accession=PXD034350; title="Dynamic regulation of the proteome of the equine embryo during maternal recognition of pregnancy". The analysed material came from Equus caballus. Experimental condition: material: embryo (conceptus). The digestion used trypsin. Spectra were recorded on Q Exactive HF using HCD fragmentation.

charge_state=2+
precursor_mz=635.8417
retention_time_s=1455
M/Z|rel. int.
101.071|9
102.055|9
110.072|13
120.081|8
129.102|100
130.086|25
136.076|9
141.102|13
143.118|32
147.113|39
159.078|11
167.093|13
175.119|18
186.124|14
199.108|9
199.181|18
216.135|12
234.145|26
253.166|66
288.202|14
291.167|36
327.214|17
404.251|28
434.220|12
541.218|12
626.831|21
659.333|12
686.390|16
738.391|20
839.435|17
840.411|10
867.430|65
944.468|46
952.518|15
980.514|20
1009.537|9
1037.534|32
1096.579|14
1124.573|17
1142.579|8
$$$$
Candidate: (cam)-IRPGQEELGSK (confidence 0.65)
Peak identities: imm. Q (101.071), imm. E (102.055), y1-H2O (129.102), y1-NH3 (130.086), a1 (143.118), y1 (147.113), y2-H2O (216.135), y2 (234.145), y3 (291.167), b2 (327.214), y4 (404.251), b7^2 (434.220), p-H2O^2 (626.831), b6 (738.391), a7 (839.435), b7 (867.430), y9 (944.468), a8 (952.518), b8 (980.514), a9 (1009.537), b9 (1037.534), a10 (1096.579), b10 (1124.573)